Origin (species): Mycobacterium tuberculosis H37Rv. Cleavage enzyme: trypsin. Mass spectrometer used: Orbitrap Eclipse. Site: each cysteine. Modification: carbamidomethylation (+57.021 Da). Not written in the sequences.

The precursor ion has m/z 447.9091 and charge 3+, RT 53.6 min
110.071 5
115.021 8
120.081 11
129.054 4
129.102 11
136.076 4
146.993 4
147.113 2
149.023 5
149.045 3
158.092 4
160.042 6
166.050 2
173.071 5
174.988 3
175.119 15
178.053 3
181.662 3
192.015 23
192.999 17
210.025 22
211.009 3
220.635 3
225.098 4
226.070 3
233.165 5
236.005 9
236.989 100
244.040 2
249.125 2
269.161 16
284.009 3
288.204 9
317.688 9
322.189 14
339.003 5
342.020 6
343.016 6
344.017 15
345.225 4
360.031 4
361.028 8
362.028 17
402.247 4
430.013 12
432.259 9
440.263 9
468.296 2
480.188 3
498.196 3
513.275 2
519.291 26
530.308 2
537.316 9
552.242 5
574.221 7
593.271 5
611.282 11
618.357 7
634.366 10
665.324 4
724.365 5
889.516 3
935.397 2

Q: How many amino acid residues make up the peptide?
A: It contains 13 residues.

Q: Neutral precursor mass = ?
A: The value is 1340.705 Da, the product of (m/z − 1.00728) and 3.

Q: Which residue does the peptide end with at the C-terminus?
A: It is arginine (R).

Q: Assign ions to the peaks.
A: y1 +R (175.119), y2 +L (288.204), y3 +G (345.225), y4 +S (432.259), y5 +S (519.291), y6 +V (618.357), y9 +SAL (889.516), b6 (611.282), b7 +L (724.365), y1-NH3 (158.092), b6-H2O (593.271), Imm-H (110.071)

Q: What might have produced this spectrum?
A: IDSHSALVSSGLR (prob. 0.99)

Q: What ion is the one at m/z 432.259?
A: Peak at m/z 432.259, assigned y4: the last 4 residues (SGLR), charge 1+.

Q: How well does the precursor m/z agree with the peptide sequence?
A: Calculation gives m/z 447.9089, hence an error of +0.5 ppm.

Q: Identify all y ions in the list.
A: y1, y2, y3, y4, y5, y6 and y9.

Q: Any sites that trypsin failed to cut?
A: None present.